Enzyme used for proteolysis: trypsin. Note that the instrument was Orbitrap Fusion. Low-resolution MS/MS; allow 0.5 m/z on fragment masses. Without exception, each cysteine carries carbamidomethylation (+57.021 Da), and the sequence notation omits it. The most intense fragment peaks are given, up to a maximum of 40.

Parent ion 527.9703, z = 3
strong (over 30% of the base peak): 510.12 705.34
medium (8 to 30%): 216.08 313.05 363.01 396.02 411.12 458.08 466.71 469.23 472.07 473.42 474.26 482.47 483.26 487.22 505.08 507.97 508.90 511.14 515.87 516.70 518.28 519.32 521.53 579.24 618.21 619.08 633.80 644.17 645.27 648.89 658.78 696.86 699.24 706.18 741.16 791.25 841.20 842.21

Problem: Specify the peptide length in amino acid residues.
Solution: Length: 15 residues.

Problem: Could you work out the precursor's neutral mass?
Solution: Taking the proton mass 1.00728 off the m/z and then multiplying by 3 gives 1580.889 Da.

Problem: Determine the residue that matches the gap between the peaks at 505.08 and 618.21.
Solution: Taking the difference yields 113.13, in agreement with leucine or isoleucine (L/I), residue mass 113.08.

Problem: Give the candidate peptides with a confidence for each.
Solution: TALSHVQNLITGVTK - near certain, 99%

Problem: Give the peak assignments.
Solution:
mz,ion
505.08,y5
618.21,y6
648.89,y12++
705.34,y13++
741.16,y14++
510.12,b5
487.22,y9++ or y5-H2O
511.14,b5 isotope
619.08,y6 isotope